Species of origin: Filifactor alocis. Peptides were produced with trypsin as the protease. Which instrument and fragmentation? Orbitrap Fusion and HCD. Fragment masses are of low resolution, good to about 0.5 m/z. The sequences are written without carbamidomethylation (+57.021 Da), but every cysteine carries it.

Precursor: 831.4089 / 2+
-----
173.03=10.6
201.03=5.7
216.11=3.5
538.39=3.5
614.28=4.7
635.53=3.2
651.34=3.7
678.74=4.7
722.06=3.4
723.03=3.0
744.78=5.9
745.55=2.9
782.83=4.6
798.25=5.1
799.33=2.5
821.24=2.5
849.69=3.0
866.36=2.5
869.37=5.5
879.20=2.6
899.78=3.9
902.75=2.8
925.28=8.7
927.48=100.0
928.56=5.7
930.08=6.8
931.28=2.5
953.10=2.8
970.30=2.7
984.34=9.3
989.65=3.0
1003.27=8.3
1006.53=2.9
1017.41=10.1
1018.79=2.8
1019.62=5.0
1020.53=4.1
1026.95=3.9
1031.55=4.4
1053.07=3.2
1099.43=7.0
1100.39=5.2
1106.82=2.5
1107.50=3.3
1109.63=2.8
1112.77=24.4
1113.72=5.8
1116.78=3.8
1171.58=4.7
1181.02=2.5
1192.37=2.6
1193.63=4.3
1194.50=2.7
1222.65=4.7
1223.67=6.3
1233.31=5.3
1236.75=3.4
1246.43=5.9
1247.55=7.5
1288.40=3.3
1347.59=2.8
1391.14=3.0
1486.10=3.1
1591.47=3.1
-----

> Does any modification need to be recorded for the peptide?
None to report.

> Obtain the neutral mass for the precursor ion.
The value is 1660.803 Da, the product of (m/z − 1.00728) and 2.

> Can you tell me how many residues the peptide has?
The peptide has 14 residues.

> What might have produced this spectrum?
SLNTFDDAFLDYLK 99%

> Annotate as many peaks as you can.
538.39 is y4 | 651.34 is y5 | 798.25 is y6 | 869.37 is y7 | 984.34 is y8 | 1099.43 is y9 | 1246.43 is y10 | 1347.59 is y11 | 201.03 is b2 | 1107.50 is b10-NH3 | 173.03 is a2 | 799.33 is y6 M+1 | 1100.39 is y9 M+1

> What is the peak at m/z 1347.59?
It is y11 at m/z 1347.59: the last 11 residues (TFDDAFLDYLK), charge 1+.